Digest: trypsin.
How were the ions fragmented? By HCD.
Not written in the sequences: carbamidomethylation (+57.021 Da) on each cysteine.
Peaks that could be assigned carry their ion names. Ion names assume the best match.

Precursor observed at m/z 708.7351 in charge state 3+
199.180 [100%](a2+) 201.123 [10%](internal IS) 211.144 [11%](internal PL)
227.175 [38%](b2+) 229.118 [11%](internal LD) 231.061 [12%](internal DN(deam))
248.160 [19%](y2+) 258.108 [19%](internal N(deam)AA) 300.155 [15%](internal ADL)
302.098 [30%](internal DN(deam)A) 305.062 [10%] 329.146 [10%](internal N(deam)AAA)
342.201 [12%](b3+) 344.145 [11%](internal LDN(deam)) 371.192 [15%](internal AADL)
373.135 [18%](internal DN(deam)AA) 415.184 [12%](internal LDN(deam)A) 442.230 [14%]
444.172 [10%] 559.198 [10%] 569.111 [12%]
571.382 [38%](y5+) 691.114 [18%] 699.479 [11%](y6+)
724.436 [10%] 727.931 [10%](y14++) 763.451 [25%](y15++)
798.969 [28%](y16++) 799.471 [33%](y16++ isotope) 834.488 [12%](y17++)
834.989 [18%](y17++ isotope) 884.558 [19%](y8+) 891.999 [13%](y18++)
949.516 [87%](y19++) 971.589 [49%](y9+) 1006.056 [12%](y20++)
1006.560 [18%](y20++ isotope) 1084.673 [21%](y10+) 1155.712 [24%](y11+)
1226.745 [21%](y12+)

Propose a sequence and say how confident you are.
LLDN(deam)AAADLAAISGQKPLITK
Probability: 98%

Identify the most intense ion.
m/z 199.180 is due to a2+, that is, the first 2 residues (LL), charge 1+, minus CO.

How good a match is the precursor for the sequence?
The theoretical value, m/z 708.7352, yields a relative error of -0.1 ppm.

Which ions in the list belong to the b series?
b2 and b3.

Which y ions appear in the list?
y2, y5, y6, y8, y9, y10, y11, y12, y14, y15, y16, y17, y18, y19 and y20.